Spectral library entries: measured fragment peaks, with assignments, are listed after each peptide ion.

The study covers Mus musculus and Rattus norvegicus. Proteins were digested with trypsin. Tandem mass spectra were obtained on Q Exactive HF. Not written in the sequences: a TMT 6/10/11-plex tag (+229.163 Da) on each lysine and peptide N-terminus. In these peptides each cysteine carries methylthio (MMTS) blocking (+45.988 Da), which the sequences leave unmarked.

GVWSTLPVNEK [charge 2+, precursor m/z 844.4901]
```text
m=120.080 h=44
m=159.091 h=6 "W immonium"
m=169.133 h=14 "int. PV-CO"
m=175.118 h=14
m=188.158 h=5
m=197.128 h=6 "int. PV"
m=230.169 h=100 "cleaved tag"
m=241.081 h=5
m=259.195 h=16 "a1"
m=276.133 h=5
m=287.190 h=34 "b1"
m=301.207 h=5
m=358.262 h=24 "a2"
m=376.273 h=29 "y1"
m=386.258 h=37 "b2"
m=473.328 h=7
m=505.315 h=5 "y2"
m=544.340 h=5 "a3"
m=558.306 h=20
m=572.336 h=22 "b3"
m=619.362 h=16 "y3"
m=629.383 h=5
m=657.375 h=12
m=659.365 h=8 "b4"
m=760.416 h=18 "b5"
m=767.912 h=6
m=815.480 h=34 "y5"
m=821.362 h=6
m=822.365 h=7
m=828.730 h=5
m=828.974 h=5
m=835.487 h=7 "precursor-H2O 2+"
m=835.973 h=6 "precursor-NH3 2+"
m=839.132 h=5
m=873.501 h=21 "b6"
m=1052.256 h=5
m=1116.647 h=12 "y8"
m=1158.579 h=12
m=1280.549 h=6
m=1529.842 h=7
```
Reliability: firm

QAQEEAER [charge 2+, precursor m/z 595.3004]
```text
m=158.091 h=20 "y1-NH3"
m=167.054 h=53
m=175.118 h=48 "y1"
m=200.101 h=7
m=225.042 h=7
m=230.169 h=38 "cleaved tag"
m=239.093 h=50
m=241.090 h=11
m=268.977 h=26
m=270.974 h=7
m=285.008 h=92
m=285.024 h=8
m=286.008 h=37
m=287.004 h=68
m=299.060 h=73
m=301.056 h=37
m=303.018 h=20
m=305.016 h=20
m=330.232 h=10 "a1"
m=346.972 h=8
m=355.068 h=71
m=357.065 h=100
m=358.227 h=43 "b1"
m=375.075 h=10
m=375.196 h=19 "y3"
m=418.991 h=10
m=420.990 h=35
m=429.263 h=24 "b2"
m=557.321 h=22 "b3"
m=586.788 h=18 "precursor-NH3 2+"
m=686.362 h=22 "b4"
m=815.405 h=31 "b5"
m=832.375 h=20 "y7"
m=886.443 h=7 "b6"
m=1015.476 h=20 "b7"
m=1031.471 h=8
m=1032.467 h=25
m=1033.490 h=7
m=1034.484 h=10
m=1035.482 h=21
```
Reliability: firm

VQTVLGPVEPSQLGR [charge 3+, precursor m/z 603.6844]
```text
m=110.071 h=6
m=115.049 h=14
m=120.080 h=9
m=136.075 h=10
m=155.080 h=26 "int. GP"
m=169.133 h=36 "int. PV-CO"
m=175.118 h=15 "y1"
m=197.127 h=18 "int. PV"
m=216.096 h=6 "int. SQ"
m=226.153 h=5
m=230.169 h=71 "cleaved tag"
m=232.139 h=6 "y2"
m=254.148 h=6 "int. GPV"
m=295.138 h=6 "int. PSQ-H2O"
m=301.242 h=26 "a1"
m=313.149 h=14 "int. PSQ"
m=326.169 h=10 "int. PVE"
m=329.237 h=33 "b1"
m=346.262 h=5
m=376.273 h=17
m=444.972 h=6
m=457.294 h=48 "b2"
m=514.315 h=14
m=530.347 h=17 "a3"
m=540.332 h=31 "b3-H2O"
m=558.342 h=69 "b3"
m=560.313 h=19 "y5"
m=629.416 h=17 "a4"
m=657.363 h=100 "y6"
m=657.411 h=58 "b4"
m=770.492 h=30 "b5"
m=786.406 h=34 "y7"
m=827.515 h=53 "b6"
m=878.481 h=21
m=885.474 h=11 "y8"
m=979.523 h=6
m=982.526 h=17 "y9"
m=983.525 h=18 "y9 isotope"
m=1039.549 h=17 "y10"
m=1153.632 h=6
```
Reliability: firm

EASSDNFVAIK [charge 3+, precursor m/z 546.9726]
```text
m=120.080 h=100 "F immonium"
m=143.117 h=3
m=157.133 h=5
m=173.149 h=3
m=176.159 h=3
m=186.152 h=3
m=188.159 h=5
m=198.075 h=2
m=219.148 h=4
m=230.076 h=3 "int. DN"
m=230.169 h=53 "cleaved tag"
m=234.122 h=4
m=301.242 h=4
m=329.236 h=3
m=331.215 h=9 "a1"
m=359.210 h=24 "b1"
m=376.273 h=68 "y1"
m=402.253 h=6 "a2"
m=430.247 h=15 "b2"
m=475.341 h=2
m=489.285 h=6 "a3"
m=489.357 h=46 "y2"
m=490.727 h=10
m=499.269 h=5 "b3-H2O"
m=517.279 h=12 "b3"
m=559.391 h=4
m=560.394 h=83 "y3"
m=586.301 h=6 "b4-H2O"
m=604.311 h=11 "b4"
m=618.398 h=2
m=647.352 h=5
m=659.462 h=17 "y4"
m=719.336 h=43 "b5"
m=805.385 h=7 "a6"
m=815.373 h=2 "b6-H2O"
m=833.379 h=80 "b6"
m=935.585 h=3
m=938.585 h=2
m=952.452 h=9 "a7"
m=980.447 h=25 "b7"
```
Reliability: firm